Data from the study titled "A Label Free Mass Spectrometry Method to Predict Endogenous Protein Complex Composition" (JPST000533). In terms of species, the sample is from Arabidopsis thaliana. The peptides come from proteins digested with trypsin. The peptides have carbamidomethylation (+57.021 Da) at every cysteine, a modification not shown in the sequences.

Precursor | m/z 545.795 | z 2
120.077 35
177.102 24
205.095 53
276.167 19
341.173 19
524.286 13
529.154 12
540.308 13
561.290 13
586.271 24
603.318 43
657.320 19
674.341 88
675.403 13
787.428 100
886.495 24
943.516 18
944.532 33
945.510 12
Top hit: FGVLANWQR
Est. probability: 0.99
Modified residues: none | Chemical formula: C51H75N15O12 | Matched intensity: 61% | Bonds covered: 4 of 8 | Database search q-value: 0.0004 | Observed mass: 1089.575 Da | Residues the ladder does not order: A5-R9
Assigned peaks: y6 at 787.43 | y5 at 674.34 | b2 at 205.10 | a2 at 177.10 | y4-17 at 586.27 | y7 at 886.50 | y5-17 at 657.32 | y8 at 943.52